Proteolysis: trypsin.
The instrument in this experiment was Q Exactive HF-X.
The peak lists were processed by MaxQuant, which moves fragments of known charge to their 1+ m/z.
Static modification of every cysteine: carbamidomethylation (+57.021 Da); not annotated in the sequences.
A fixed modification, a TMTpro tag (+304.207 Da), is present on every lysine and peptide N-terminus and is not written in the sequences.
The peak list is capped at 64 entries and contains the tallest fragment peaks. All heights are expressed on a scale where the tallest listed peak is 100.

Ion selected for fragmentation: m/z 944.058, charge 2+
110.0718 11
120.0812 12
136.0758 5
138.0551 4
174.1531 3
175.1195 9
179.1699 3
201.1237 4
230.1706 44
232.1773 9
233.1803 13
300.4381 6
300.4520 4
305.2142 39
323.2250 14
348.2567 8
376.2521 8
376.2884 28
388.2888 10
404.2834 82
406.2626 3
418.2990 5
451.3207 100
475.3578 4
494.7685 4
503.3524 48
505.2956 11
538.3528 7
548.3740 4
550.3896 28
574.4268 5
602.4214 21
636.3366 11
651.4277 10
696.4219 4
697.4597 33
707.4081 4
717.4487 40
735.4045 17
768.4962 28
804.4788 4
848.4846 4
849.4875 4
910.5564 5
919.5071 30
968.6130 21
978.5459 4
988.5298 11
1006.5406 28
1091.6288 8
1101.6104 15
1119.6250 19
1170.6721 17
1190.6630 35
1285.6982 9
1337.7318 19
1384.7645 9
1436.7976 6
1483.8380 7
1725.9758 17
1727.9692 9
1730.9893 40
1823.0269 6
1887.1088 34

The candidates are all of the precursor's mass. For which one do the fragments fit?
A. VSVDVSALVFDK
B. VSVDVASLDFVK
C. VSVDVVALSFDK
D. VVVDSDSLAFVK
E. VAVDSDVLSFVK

Choice D (VVVDSDSLAFVK). In terms of matched b and y ions, the counts are 5 for A, 9 for B, 5 for C, 20 for D and 8 for E.

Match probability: 99%
Marked peaks: {"y1": 451.3207, "y2": 550.3896, "y3": 697.4597, "y4": 768.4962, "y6": 968.6130, "y8": 1170.6721, "y9": 1285.6982, "y10": 1384.7645, "y11": 1483.8380, "b1": 404.2834, "b2": 503.3524, "b3": 602.4214, "b4": 717.4487, "b5": 804.4788, "b6": 919.5071, "b7": 1006.5406, "b8": 1119.6250, "b9": 1190.6630, "b10": 1337.7318, "b11": 1436.7976, "b7-H2O": 988.5298, "b8-H2O": 1101.6104, "a1": 376.2884, "a2": 475.3578, "a3": 574.4268, "a7": 978.5459, "a8": 1091.6288, "p": 1887.1088, "int SL": 201.1237, "imm F": 120.0812, "tag ion": 305.2142}